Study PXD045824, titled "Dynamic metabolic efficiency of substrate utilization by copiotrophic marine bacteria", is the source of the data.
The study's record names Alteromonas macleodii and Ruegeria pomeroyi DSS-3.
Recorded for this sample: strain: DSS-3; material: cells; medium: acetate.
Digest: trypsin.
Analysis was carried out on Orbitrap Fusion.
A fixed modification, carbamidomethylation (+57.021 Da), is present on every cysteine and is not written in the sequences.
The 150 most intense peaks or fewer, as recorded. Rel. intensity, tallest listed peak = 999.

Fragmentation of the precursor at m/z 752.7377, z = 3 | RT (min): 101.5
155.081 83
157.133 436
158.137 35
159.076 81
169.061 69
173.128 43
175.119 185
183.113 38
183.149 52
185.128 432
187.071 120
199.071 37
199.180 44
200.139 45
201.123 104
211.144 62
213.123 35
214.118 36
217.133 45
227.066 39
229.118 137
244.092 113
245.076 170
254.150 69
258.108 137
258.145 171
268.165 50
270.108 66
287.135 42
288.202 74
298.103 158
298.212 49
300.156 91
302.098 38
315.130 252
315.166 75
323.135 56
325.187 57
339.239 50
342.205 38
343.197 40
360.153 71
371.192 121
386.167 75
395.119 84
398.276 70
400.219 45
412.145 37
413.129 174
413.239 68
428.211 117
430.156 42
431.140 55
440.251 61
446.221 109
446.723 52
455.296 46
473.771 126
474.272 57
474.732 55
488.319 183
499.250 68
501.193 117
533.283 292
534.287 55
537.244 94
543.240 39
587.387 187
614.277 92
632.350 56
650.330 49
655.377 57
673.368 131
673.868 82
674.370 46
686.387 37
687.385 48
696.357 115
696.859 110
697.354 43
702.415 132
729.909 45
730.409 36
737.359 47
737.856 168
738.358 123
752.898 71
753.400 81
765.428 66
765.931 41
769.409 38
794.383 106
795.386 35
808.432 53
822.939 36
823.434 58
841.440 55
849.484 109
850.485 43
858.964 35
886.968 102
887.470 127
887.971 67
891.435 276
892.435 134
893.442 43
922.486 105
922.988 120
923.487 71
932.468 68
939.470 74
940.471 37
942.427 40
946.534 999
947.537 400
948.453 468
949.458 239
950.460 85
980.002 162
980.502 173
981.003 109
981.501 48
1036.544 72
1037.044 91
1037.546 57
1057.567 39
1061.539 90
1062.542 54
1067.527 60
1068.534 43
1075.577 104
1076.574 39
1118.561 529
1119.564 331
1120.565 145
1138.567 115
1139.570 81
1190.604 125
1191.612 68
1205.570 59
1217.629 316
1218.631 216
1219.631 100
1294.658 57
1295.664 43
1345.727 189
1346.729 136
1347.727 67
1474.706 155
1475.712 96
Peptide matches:
  ALIDAGADAIKVGIGPGSICTTR	0.99
Modified residues: only the fixed ones; Chemical formula: C96H166N28O32S; Calculated mass: 2255.1944 Da; Mass error: -1.4 ppm; Explained intensity: 50%; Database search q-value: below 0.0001; Organism: Ruegeria pomeroyi; Neutral mass: 2255.191 Da; Order not fixed by the main ion series: A1-L2, G6-A7, C20-T22
Ion assignments: [(1118.561, "y11+"), (948.453, "y9+"), (157.133, "a2+"), (185.128, "b2+"), (1119.564, "y11+ 13C"), (1217.629, "y12+"), (891.435, "y8+"), (315.130, "int(DAGA)"), (949.458, "y9+ 13C"), (1218.631, "y12+ 13C"), (1345.727, "y13+"), (175.119, "y1+"), (980.502, "y20++ 13C"), (258.145, "int(GSI)"), (980.002, "y20++"), (1120.565, "y11+ 13C2"), (258.108, "int(ADA)"), (1346.729, "y13+ 13C"), (892.435, "y8+ 13C"), (673.368, "y13++"), (887.470, "y18++ 13C"), (371.192, "int(ADAI)"), (922.988, "y19++ 13C"), (244.092, "int(DAG)"), (981.003, "y20++ 13C2"), (446.221, "y8++"), (794.383, "y7+"), (922.486, "y19++"), (886.968, "y18++"), (1219.631, "y12+ 13C2"), (537.244, "y4+"), (1037.044, "y21++ 13C"), (300.156, "int(IDA)"), (1061.539, "y10+"), (950.460, "y9+ 13C2"), (673.868, "y13++ 13C"), (1036.544, "y21++"), (923.487, "y19++ 13C2"), (398.276, "int(IKVG)"), (413.239, "b4+"), (887.971, "y18++ 13C2"), (1347.727, "y13+ 13C2"), (765.428, "y15++"), (823.434, "y16++ 13C"), (1037.546, "y21++ 13C2"), (325.187, "int(GIGP)"), (474.732, "y9++"), (1062.542, "y10+ 13C"), (446.723, "y8++ 13C"), (268.165, "int(IGP)"), (298.212, "b3+"), (650.330, "y5+"), (981.501, "y20++ 13C3"), (737.359, "y6+"), (674.370, "y13++ 13C2"), (729.909, "y14++"), (893.442, "y8+ 13C2"), (765.931, "y15++ 13C"), (342.205, "int(LID)"), (730.409, "y14++ 13C"), (822.939, "y16++"), (795.386, "y7+ 13C"), (158.137, "a2+ 13C")]
Likely also present: EGEDEPFDVSIIR (2+, m/z 753.36): b2+ 187.071, y2+ 288.202, b4+ 431.140, y4+ 488.319, y5+ 587.387, y6+ 702.415, y7+ 849.484, y8+ 946.534, y9+ 1075.577, y10+ 1190.604